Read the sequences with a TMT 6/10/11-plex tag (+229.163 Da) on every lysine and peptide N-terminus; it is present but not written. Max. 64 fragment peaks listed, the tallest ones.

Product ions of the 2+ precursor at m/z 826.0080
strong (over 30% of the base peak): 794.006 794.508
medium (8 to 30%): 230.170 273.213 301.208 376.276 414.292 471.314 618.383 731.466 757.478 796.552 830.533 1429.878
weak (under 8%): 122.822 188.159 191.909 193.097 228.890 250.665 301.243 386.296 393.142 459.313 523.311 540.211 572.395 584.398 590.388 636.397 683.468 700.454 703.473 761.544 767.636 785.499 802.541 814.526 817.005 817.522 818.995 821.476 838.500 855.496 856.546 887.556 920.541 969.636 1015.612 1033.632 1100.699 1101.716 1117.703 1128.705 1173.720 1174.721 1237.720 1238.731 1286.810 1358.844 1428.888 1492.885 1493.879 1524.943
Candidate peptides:
1. AIGFLVGQIM[+15.9949]K, confident
Mods: oxidation on M10
Formula: C71[13C]8H133N15[15N]2O18S
Share of listed intensity explained: 78%
Bond coverage: 10 of 10
Protein: Aspartyl/glutamyl-tRNA(Asn/Gln) amidotransferase subunit B (gatB, A0AAC9Q1Z1)
Neutral mass: 1650.001 Da
Fragment annotation:
230.170 intact tag
273.213 a1
301.208 b1
376.276 y1
386.296 a2
414.292 b2
459.313 y2-CH4SO
471.314 b3
523.311 y2
572.395 y3-CH4SO
590.388 a4
618.383 b4
636.397 y3
700.454 y4-CH4SO
703.473 a5
731.466 b5
757.478 y5-CH4SO
794.006 parent-CH4SO^2
794.508 parent-CH4SO^2 isotope
802.541 a6
817.005 parent-H2O^2
821.476 y5
830.533 b6
856.546 y6-CH4SO
887.556 b7
920.541 y6
969.636 y7-CH4SO
1015.612 b8
1033.632 y7
1100.699 a9
1128.705 b9
1173.720 y9-CH4SO
1174.721 y9-CH4SO isotope
1237.720 y9
1238.731 y9 isotope
1286.810 y10-CH4SO

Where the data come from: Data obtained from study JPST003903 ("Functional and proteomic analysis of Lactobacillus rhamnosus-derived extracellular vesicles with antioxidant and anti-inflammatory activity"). The sample is from Lacticaseibacillus rhamnosus. The peptides result from digestion with trypsin. Fragment ions were generated by HCD.